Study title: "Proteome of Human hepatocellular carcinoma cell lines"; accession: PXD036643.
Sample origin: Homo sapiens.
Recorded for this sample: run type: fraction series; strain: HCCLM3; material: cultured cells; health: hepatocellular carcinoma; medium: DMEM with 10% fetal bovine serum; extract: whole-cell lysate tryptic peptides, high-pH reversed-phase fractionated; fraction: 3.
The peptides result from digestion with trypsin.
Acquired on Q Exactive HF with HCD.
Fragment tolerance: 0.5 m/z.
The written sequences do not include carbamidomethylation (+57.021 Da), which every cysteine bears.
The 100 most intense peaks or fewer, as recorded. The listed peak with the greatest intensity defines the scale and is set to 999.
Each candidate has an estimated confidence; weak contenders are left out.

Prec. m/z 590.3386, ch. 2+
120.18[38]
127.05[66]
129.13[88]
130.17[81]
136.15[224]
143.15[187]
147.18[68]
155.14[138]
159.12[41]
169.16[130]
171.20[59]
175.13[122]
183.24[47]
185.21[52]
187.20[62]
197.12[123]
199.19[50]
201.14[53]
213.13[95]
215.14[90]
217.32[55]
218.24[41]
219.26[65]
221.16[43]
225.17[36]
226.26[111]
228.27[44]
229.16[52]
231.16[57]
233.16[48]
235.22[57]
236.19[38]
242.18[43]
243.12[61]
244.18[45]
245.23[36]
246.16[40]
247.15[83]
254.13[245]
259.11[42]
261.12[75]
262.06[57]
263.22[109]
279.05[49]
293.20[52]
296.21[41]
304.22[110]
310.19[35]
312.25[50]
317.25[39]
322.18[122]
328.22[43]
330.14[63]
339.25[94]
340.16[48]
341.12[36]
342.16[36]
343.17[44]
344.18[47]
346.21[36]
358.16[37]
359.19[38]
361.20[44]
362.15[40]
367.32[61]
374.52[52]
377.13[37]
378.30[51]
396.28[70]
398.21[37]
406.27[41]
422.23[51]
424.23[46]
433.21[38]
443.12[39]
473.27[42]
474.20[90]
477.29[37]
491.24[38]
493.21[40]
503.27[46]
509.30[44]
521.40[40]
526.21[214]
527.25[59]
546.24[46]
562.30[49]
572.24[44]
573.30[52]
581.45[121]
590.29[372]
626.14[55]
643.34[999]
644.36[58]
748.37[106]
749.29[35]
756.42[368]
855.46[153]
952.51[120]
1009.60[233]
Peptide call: GIGPVLPLEER, 99%
Mods: none
Chemical formula: C53H90N14O16
Matched intensity: 34%
Bond coverage: 9 of 10
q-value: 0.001
Observed mass: 1178.663 Da
Termini: one end was not made by the enzyme
Residues whose order the peaks leave open: G1-I2
Peak identities: 175.13 y1, 304.22 y2, 433.21 y3, 546.24 y4, 643.34 y5, 322.18 y5++, 756.42 y6, 855.46 y7, 952.51 y8, 1009.60 y9, 171.20 b2, 228.27 b3, 424.23 b5, 406.27 b5-H2O, 143.15 a2, 581.45 p-H2O++, 644.36 y5 isotope